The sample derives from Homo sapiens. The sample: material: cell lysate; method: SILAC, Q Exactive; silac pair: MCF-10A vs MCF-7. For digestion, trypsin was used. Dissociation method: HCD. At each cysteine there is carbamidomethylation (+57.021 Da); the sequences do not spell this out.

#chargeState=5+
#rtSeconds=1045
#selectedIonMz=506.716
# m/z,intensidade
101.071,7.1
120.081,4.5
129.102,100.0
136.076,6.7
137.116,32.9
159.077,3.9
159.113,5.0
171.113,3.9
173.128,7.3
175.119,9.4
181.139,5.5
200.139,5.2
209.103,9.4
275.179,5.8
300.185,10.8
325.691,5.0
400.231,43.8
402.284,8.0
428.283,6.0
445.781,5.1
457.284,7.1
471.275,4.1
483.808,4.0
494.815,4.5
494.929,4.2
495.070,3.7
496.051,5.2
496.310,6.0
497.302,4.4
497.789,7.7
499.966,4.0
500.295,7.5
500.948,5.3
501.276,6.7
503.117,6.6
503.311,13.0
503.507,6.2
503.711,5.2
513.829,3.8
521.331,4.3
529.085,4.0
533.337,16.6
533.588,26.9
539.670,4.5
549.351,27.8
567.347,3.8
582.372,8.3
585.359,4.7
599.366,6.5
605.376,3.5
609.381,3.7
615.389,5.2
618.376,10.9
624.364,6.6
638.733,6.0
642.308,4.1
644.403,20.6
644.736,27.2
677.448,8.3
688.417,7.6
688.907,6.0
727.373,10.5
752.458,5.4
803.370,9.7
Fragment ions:
| m/z | ion |
|---|---|
| 175.119 | y1 |
| 402.284 | y3 |
| 549.351 | y4 |
| 275.179 | y4++ |
| 677.448 | y5 |
| 445.781 | y7++ |
| 567.347 | y9++ |
| 624.364 | y10++ |
| 688.417 | y11++ |
| 752.458 | y12++ |
| 539.670 | y13+++ |
| 582.372 | y14+++ |
| 615.389 | y15+++ |
| 644.403 | y16+++ |
| 400.231 | b3 |
| 471.275 | b4 |
| 599.366 | b5 |
| 300.185 | b5++ |
| 457.284 | b8++ |
| 513.829 | b9++ |
| 428.283 | b11+++ |
| 585.359 | b15+++ |
| 618.376 | b16+++ |
| 503.117 | precursor-H2O^5 |
| 503.311 | precursor-NH3^5 |
| 120.081 | Imm-F |
| 503.507 | precursor-NH3^5 isotope |
| 503.711 | precursor-NH3^5 2nd isotope |
| 644.736 | y16+++ isotope |
Candidates:
  RKDAKSVKIKKNKDNVKFKVR [99%]
Molecular formula: C112H201N37O29
Calculated monoisotopic mass: 2528.5391 Da
Matched intensity: 45%
Protein's organism: Homo sapiens